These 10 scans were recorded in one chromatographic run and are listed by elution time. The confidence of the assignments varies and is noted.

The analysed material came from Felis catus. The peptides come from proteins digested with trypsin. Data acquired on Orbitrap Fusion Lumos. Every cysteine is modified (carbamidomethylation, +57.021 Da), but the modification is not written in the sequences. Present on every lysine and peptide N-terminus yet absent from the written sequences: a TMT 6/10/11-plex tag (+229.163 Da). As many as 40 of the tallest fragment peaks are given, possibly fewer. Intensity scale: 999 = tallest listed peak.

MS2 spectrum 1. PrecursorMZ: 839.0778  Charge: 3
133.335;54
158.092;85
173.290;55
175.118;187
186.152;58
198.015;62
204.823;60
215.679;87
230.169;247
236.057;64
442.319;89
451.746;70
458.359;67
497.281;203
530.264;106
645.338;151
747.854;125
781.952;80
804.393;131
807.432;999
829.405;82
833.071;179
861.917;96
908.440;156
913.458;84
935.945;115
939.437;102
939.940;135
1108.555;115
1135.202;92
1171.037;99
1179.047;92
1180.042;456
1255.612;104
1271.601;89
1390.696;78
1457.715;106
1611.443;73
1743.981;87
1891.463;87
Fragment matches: 175.118 = y1 +R, 908.440 = y9, 1108.555 = y11 +SL, 1255.612 = y12 +F, 935.945 = y17²⁺, 645.338 = b5, 530.264 = b8²⁺ +REE, 747.854 = b12²⁺, 804.393 = b13²⁺ +L, 158.092 = y1-NH3, 913.458 = b7-NH3, 939.437 = b16-H2O²⁺, 939.940 = b16-NH3²⁺, 833.071 = p-H2O³⁺, 230.169 = whole tag
First choice: GVSGDREENSFSLNSSISSSAR
Assignment confidence: strong
Chemical formula: C99[13C]4H168N31[15N]O41; Error: -1.3 ppm; Cleavages seen: 7 of 21; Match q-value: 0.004; From protein: Microtubule-associated protein (MAP2, A0ABI7YUH5)

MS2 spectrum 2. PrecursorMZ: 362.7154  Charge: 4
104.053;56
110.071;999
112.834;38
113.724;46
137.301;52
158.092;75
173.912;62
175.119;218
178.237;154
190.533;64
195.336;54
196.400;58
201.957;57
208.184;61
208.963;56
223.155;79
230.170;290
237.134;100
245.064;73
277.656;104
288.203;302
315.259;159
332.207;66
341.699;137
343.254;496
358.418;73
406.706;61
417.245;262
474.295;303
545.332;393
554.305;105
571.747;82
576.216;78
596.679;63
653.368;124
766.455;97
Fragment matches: 175.119 = y1 +R, 288.203 = y2 +L, 417.245 = y3 +E, 554.305 = y4 +H, 277.656 = y4²⁺, 653.368 = y5 +V, 766.455 = y6 +L, 343.254 = b1 +I, 474.295 = b2 +M, 545.332 = b3 +A, 341.699 = b4²⁺ +H, 158.092 = y1-NH3, 315.259 = a1, 237.134 = internal-VH, 104.053 = imm. M, 110.071 = imm. H, 230.170 = whole tag
First choice: IMAHLVHELR
Assignment confidence: very strong
Chemical formula: C62[13C]4H111N18[15N]O15S; Error: -0.5 ppm; Cleavages seen: 9 of 9; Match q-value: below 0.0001; From protein: Acetyl-CoA acyltransferase 2 (ACAA2, A0ABI7Y556)

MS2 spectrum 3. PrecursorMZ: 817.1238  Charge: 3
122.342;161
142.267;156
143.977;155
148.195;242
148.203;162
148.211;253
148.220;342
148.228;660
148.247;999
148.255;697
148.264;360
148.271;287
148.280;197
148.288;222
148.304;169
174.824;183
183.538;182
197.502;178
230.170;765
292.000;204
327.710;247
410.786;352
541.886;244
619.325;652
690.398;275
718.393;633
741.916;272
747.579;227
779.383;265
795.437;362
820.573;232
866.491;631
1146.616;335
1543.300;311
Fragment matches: 820.573 = y3 +KSK, 410.786 = y3²⁺, 866.491 = y11²⁺, 619.325 = b4, 718.393 = b5 +V, 690.398 = a5, 230.170 = whole tag
First choice: SSSQVPPMLQETDKSK
Assignment confidence: weak

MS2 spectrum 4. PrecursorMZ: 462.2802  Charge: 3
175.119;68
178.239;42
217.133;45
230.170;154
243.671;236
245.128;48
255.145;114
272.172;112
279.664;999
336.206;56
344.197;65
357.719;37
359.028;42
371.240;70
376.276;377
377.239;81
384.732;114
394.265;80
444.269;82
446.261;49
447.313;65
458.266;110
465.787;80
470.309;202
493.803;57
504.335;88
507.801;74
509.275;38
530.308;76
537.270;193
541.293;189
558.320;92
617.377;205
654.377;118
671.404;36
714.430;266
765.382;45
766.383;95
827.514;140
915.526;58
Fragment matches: 175.119 = y1 +R, 272.172 = y2 +P, 371.240 = y3 +V, 470.309 = y4 +V, 617.377 = y5 +F, 714.430 = y6 +P, 357.719 = y6²⁺, 827.514 = y7 +L, 558.320 = b3 +RGD, 279.664 = b3²⁺, 671.404 = b4 +L, 336.206 = b4²⁺, 384.732 = b5²⁺ +P, 915.526 = b6 +F, 458.266 = b6²⁺, 507.801 = b7²⁺ +V, 255.145 = y2-NH3, 541.293 = b3-NH3, 654.377 = b4-NH3, 217.133 = internal-PF-CO, 245.128 = internal-PF, 344.197 = internal-PFV, 230.170 = whole tag
First choice: RGDLPFVVPR
Assignment confidence: very strong
Chemical formula: C61[13C]4H106N17[15N]O15; Error: -0.1 ppm; Cleavages seen: 7 of 9; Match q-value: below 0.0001; From protein: Myosin-9 (MYH9, A0ABI7YXZ1)

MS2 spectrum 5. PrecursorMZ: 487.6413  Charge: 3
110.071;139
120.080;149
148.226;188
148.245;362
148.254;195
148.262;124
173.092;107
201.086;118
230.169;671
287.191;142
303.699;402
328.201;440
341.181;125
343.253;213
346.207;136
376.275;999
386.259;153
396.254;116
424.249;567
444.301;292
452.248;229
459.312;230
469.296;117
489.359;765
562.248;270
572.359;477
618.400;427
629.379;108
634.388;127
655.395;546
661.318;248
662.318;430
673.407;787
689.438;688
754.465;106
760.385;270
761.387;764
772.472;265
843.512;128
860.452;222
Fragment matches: 376.275 = y1 +K, 489.359 = y2 +L, 618.400 = y3 +E, 689.438 = y4 +A, 343.253 = b1 +L, 444.301 = b2 +T, 572.359 = b3 +Q, 673.407 = b4 +T, 772.472 = b5 +V, 843.512 = b6 +A, 655.395 = b4-H2O, 754.465 = b5-H2O, 173.092 = internal-AE-CO, 201.086 = internal-AE, 230.169 = whole tag
First choice: LTQTVAELK
Assignment confidence: very strong
Chemical formula: C60[13C]8H119N13[15N]2O19; Error: +0.3 ppm; Cleavages seen: 8 of 8; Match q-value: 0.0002; From protein: Ubiquitin-like protein ISG15 (ISG15, B3IX46)

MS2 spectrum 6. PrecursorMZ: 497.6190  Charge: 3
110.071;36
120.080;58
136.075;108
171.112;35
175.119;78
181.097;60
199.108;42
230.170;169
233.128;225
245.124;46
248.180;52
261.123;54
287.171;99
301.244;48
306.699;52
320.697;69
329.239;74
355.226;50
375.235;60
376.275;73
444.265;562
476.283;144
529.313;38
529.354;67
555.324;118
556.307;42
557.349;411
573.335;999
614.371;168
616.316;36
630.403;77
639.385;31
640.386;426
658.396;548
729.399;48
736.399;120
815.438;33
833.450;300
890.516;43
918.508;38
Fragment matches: 175.119 = y1 +R, 375.235 = y3 +IS, 476.283 = y4 +T, 573.335 = y5 +P, 287.171 = y5²⁺, 736.399 = y6 +Y, 833.450 = y7 +P, 329.239 = b1 +V, 444.265 = b2 +D, 557.349 = b3 +L, 658.396 = b4 +T, 918.508 = b6 +PY, 245.124 = y2-NH3, 555.324 = y5-H2O, 556.307 = y5-NH3, 815.438 = y7-H2O, 640.386 = b4-H2O, 301.244 = a1, 529.354 = a3, 630.403 = a4, 890.516 = a6, 171.112 = internal-TP-CO, 181.097 = internal-TP-H2O, 199.108 = internal-TP, 233.128 = internal-PY-CO, 261.123 = internal-PY, 136.075 = imm. Y, 230.170 = whole tag
First choice: VDLTPYPTISR
Assignment confidence: very strong
Chemical formula: C65[13C]4H112N15[15N]O20; Error: +0.6 ppm; Cleavages seen: 9 of 10; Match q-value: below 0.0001; From protein: maleylacetoacetate isomerase (GSTZ1, A0ABI7ZPM4)

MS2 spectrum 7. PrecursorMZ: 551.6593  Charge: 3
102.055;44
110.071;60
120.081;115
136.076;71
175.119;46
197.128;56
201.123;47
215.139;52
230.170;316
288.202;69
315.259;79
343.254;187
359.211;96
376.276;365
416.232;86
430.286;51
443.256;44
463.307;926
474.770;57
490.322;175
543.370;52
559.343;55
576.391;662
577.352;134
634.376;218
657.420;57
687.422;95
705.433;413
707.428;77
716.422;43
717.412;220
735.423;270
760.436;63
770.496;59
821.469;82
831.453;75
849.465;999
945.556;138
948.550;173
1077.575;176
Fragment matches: 376.276 = y1 +K, 463.307 = y2 +S, 576.391 = y3 +I, 705.433 = y4 +E, 343.254 = b1 +I, 490.322 = b2 +F, 577.352 = b3 +S, 634.376 = b4 +G, 735.423 = b5 +T, 849.465 = b6 +N, 1077.575 = b8 +VE, 687.422 = y4-H2O, 559.343 = b3-H2O, 717.412 = b5-H2O, 831.453 = b6-H2O, 315.259 = a1, 707.428 = a5, 821.469 = a6, 201.123 = internal-IS, 102.055 = imm. E, 120.081 = imm. F, 230.170 = whole tag
First choice: IFSGTNVEISK
Assignment confidence: very strong
Chemical formula: C69[13C]8H127N15[15N]2O22; Error: +0.6 ppm; Cleavages seen: 10 of 10; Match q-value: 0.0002; From protein: Platelet endothelial cell adhesion molecule (PECAM1, A0ABI7ZV61)

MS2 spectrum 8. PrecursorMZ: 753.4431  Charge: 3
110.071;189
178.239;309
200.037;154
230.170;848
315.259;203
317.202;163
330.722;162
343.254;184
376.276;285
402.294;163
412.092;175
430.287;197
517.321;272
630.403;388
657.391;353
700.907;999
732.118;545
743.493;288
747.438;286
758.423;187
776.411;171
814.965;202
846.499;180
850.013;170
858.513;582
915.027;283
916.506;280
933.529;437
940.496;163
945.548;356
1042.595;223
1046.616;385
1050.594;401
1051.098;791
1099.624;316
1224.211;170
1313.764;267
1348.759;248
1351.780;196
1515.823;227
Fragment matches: 330.722 = y3²⁺ +KQR, 846.499 = y5 +GE, 933.529 = y6 +S, 1046.616 = y7 +L, 1313.764 = y10 +PGI, 657.391 = y10²⁺, 700.907 = y11²⁺ +S, 1515.823 = y12 +D, 758.423 = y12²⁺, 814.965 = y13²⁺ +I, 915.027 = y15²⁺ +SI, 317.202 = b1 +S, 430.287 = b2 +I, 517.321 = b3 +S, 630.403 = b4 +I, 743.493 = b5 +I, 858.513 = b6 +D, 945.548 = b7 +S, 1042.595 = b8 +P, 1099.624 = b9 +G, 916.506 = y6-NH3, 402.294 = a2, 747.438 = p-H2O³⁺, 230.170 = whole tag
First choice: SISIIDSPGILSGEKQR
Assignment confidence: very strong
Chemical formula: C93[13C]8H174N24[15N]2O31; Error: +1.2 ppm; Cleavages seen: 13 of 16; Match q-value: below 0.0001; From protein: EH domain containing 4 (EHD4, A0ABI7XMM9)

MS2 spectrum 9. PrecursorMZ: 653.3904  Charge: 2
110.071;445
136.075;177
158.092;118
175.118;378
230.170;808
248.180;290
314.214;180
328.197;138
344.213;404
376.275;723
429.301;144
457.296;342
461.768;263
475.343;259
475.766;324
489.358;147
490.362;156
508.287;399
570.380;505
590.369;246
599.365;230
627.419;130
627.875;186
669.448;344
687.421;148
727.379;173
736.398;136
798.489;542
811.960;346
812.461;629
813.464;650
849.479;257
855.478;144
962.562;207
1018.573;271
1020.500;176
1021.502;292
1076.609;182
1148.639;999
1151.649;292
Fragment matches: 175.118 = y1 +R, 508.287 = y4 +YGL, 736.398 = y6 +VE, 849.479 = y7 +L, 962.562 = y8 +I, 344.213 = b1 +N, 457.296 = b2 +I, 570.380 = b3 +L, 669.448 = b4 +V, 798.489 = b5 +E, 1018.573 = b7 +YG, 158.092 = y1-NH3, 328.197 = y3-NH3, 429.301 = a2, 136.075 = imm. Y, 230.170 = whole tag
First choice: NILVEYGLR
Assignment confidence: very strong
Chemical formula: C57[13C]4H101N14[15N]O16; Error: +0.6 ppm; Cleavages seen: 7 of 8; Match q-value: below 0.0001; From protein: acetyl-CoA carboxylase (ACACB, A0ABI8AE72)

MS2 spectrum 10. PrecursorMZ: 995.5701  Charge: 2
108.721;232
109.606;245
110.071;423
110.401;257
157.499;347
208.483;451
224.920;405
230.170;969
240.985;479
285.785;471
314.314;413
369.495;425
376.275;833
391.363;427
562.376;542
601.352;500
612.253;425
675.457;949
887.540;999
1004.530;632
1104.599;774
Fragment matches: 376.275 = y1 +K, 562.376 = y3 +SV, 675.457 = y4 +I, 887.540 = y6 +PD, 601.352 = b5, 1004.530 = b9, 230.170 = whole tag
First choice: GSGIGFQGAVPDISVK
Assignment confidence: strong
Chemical formula: C84[13C]8H150N20[15N]2O26; Error: -2.2 ppm; Cleavages seen: 6 of 15; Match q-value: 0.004; From protein: AHNAK nucleoprotein (AHNAK, A0ABI8ARF9)